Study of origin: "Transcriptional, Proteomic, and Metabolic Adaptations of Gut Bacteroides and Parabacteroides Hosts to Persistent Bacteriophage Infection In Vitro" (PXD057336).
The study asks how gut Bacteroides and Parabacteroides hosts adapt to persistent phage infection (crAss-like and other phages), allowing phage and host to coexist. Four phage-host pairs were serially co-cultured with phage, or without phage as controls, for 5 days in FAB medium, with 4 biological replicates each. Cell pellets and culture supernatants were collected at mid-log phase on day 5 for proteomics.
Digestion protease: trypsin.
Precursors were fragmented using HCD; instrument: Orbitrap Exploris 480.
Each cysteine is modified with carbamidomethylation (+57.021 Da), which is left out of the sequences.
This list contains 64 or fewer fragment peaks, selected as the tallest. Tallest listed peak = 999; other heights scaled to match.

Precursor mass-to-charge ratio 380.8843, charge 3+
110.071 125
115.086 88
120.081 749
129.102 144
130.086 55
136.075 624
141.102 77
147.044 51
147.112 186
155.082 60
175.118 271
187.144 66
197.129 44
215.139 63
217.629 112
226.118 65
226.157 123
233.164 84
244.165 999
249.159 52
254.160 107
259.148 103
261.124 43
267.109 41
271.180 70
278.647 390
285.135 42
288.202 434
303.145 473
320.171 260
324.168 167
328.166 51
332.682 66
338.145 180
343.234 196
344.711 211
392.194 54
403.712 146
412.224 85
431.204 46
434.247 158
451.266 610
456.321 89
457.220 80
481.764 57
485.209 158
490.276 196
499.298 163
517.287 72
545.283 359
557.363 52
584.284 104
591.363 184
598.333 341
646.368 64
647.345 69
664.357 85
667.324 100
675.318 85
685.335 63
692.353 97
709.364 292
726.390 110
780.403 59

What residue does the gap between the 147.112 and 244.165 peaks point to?
The distance between the peaks is 97.053, which fits the residue mass of proline (P), 97.053.

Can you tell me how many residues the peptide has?
It contains 10 residues.

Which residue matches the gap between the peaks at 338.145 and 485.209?
The observed gap, 147.064, agrees with the residue mass of phenylalanine (F), 147.068.

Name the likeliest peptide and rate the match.
AEHFVTLVPK 0.99

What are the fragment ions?
y2 (244.165) | immonium F (120.081) | y3 (343.234) | y1 (147.112) | b3 (338.145) | b4 (485.209) | y1-H2O (129.102) | immonium H (110.071) | y2-H2O (226.157) | b5 (584.284) | b6-H2O (667.324) | y4 (456.321) | a4 (457.220) | b6 (685.335) | b7-H2O (780.403) | y1-NH3 (130.086) | y5 (557.363)
Probably mixed in: YRPQFYLR (3+, m/z 381.54): y1 (175.118) | y2 (288.202) | b2 (320.171) | y3 (451.266) | b4 (545.283) | y4 (598.333) | b5 (692.353) | y5 (726.390)